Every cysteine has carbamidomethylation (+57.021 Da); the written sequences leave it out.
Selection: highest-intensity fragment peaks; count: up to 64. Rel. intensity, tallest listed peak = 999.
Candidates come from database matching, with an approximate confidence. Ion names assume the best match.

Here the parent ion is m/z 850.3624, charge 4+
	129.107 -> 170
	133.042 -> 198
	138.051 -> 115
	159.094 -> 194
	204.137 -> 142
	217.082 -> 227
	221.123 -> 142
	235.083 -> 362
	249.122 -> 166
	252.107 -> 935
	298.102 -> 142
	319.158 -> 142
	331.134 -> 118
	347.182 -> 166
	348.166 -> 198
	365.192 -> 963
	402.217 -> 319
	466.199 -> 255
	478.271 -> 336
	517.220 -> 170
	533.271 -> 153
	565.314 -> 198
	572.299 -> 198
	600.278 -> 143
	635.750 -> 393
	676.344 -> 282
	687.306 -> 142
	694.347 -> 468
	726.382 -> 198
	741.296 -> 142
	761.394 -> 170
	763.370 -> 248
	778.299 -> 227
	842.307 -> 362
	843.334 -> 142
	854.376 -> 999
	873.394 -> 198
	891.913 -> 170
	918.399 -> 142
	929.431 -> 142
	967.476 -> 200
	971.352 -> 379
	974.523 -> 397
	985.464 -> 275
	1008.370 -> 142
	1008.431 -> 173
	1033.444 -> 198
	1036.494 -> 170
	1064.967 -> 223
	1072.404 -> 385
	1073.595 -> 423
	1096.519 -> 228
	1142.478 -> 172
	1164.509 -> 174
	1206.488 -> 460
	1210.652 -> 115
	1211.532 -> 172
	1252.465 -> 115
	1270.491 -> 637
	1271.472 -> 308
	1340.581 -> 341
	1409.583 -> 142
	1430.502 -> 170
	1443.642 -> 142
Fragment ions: [(204.137, "y2"), (319.158, "y3"), (466.199, "y4"), (842.307, "y7"), (971.352, "y8"), (1072.404, "y9"), (1270.491, "y11"), (635.750, "y11²⁺"), (1430.502, "y12"), (252.107, "b2"), (365.192, "b3"), (478.271, "b4"), (565.314, "b5"), (694.347, "b6"), (854.376, "b7"), (967.476, "b8"), (1096.519, "b9"), (1211.532, "b10"), (1340.581, "b11"), (891.913, "b15²⁺"), (1064.967, "b17²⁺"), (1409.583, "b23²⁺"), (778.299, "y7-CH4SO"), (1206.488, "y11-CH4SO"), (1252.465, "y11-H2O"), (235.083, "b2-NH3"), (347.182, "b3-H2O"), (348.166, "b3-NH3"), (676.344, "b6-H2O"), (217.082, "SE internal"), (133.042, "imm(C(cam))"), (159.094, "imm(W)")]
Potential peptides:
1. NHIISECLEDESNKLWCPTTENM[+15.9949]DM[+15.9949]DGK (prob. 99%)
PTMs: oxidation on M23 and oxidation on M25
Chemical formula: C138H216N38O54S4
Monoisotopic mass: 3397.4207 Da
From protein: Epididymal sperm-binding protein 1 (ELSPBP1, Q7YR83)
Position in protein: 137-164

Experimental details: Material from Sus scrofa domesticus was analysed. Recorded for this sample: material: spermatozoa. Protein cleavage by trypsin. Instrument for these spectra: TripleTOF 5600.